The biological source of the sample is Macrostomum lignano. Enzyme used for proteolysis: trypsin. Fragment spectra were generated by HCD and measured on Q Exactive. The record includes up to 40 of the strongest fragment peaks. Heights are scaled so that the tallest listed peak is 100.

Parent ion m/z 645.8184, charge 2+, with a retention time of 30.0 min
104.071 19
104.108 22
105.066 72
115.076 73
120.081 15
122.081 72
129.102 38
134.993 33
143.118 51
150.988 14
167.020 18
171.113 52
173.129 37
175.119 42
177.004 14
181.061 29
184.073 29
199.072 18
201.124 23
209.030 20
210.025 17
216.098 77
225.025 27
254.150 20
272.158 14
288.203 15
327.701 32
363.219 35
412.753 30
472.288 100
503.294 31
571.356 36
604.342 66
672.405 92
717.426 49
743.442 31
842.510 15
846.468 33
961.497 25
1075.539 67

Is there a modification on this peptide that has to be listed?
No, nothing to report.

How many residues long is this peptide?
A total of 11 residues.

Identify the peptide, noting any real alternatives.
{"SQNDELTSQLR": 0.99}

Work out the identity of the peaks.
175.119 is y1, 288.203 is y2, 503.294 is y4, 604.342 is y5, 717.426 is y6, 846.468 is y7, 961.497 is y8, 1075.539 is y9, 216.098 is b2, 199.072 is b2-NH3

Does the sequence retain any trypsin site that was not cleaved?
None were missed.

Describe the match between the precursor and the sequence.
Error in ppm: +0.8 (calculated m/z 645.8179).